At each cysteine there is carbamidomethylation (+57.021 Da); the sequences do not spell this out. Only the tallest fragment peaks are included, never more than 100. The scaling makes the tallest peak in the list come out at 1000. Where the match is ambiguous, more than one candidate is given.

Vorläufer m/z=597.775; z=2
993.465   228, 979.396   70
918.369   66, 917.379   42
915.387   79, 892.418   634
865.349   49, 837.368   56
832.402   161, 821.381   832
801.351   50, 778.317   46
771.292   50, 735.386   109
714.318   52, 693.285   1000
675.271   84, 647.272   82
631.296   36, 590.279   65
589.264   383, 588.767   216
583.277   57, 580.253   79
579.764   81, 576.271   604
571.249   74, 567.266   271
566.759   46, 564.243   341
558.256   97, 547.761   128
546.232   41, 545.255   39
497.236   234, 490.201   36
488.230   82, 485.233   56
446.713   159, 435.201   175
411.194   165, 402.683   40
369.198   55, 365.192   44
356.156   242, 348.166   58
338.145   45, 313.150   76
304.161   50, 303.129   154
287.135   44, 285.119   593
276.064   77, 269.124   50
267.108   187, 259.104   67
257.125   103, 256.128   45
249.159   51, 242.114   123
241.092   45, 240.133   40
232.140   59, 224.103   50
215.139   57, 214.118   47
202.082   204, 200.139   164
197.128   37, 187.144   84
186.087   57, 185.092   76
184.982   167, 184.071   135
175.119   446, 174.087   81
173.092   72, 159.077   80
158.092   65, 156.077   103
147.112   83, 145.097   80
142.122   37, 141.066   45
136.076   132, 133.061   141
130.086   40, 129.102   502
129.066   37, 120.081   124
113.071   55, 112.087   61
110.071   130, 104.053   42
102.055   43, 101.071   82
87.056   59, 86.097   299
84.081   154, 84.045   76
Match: [Carbamyl]-GTTAKEEMER
Confidence in the match: firm
Matched intensity: 56%; Protein match: Succinate dehydrogenase cytochrome b560 subunit, mitochondrial (SDHC, Q99643); Order not fixed by the main ion series: none
Ions assigned: 84.045 = immonium E-H2O | 84.081 = immonium K-NH3 | 102.055 = immonium E | 104.053 = immonium M | 112.087 = immonium R-NH3 | 145.097 = internal TA-CO | 158.092 = y1-NH3 | 173.092 = internal TA | 174.087 = a2 | 175.119 = y1 | 184.071 = b2-H2O | 200.139 = internal AK | 202.082 = b2 | 285.119 = b3-H2O | 287.135 = y2-NH3 | 303.129 = b3 | 304.161 = y2 | 338.145 = y5-H2O++ | 356.156 = b4-H2O | 402.683 = y6-NH3++ | 411.194 = y6++ | 435.201 = y3 | 446.713 = y7++ | 485.233 = b5-NH3 | 488.230 = y8-H2O++ | 497.236 = y8++ | 546.232 = y4-H2O | 547.761 = y9++ | 564.243 = y4 | 588.767 = parent-H2O++ | 589.264 = parent-NH3++ | 675.271 = y5-H2O | 693.285 = y5 | 821.381 = y6 | 892.418 = y7 | 993.465 = y8

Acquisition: Sample: Homo sapiens. Sample conditions: material: high-grade serous ovarian tumour tissue; clinical group: high-grade serous ovarian cancer. Fragmentation = HCD.